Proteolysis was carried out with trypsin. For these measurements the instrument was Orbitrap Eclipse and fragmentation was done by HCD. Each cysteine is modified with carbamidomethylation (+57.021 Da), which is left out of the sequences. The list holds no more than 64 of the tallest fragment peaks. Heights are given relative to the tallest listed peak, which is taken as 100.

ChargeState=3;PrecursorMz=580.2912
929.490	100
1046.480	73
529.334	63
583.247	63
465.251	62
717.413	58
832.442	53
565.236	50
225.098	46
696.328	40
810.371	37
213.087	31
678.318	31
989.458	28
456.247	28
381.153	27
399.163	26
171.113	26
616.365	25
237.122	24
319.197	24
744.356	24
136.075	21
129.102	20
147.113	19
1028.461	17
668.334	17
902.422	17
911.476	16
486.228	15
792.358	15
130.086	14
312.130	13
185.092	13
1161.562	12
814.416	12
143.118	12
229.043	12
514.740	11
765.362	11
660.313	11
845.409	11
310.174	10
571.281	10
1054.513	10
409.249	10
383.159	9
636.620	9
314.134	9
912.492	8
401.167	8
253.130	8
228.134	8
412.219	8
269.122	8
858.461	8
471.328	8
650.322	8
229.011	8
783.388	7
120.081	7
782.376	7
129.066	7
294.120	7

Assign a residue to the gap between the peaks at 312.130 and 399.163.
The two peaks differ by 87.033; this matches serine (S), residue mass 87.032.

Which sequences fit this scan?
SHSSPSLNPDTSPITAK (firm)

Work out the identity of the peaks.
mz,ion
129.102,y1-H2O+
130.086,y1-NH3+
147.113,y1+
185.092,int. SP
213.087,int. PD
225.098,b2+
228.134,int. LN
294.120,b3-H2O+
312.130,b3+
314.134,int. PDT
319.197,y3+
381.153,b4-H2O+
399.163,b4+
401.167,int. PDTS
412.219,int. PSLN
456.247,y9-H2O++
465.251,y9++
529.334,y5+
565.236,b6-H2O+
583.247,b6+
616.365,y6+
668.334,a7+
678.318,b7-H2O+
696.328,b7+
717.413,y7+
782.376,a8+
792.358,b8-H2O+
810.371,b8+
832.442,y8+
911.476,y9-H2O+
929.490,y9+

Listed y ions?
y1, y3, y5, y6, y7, y8 and y9.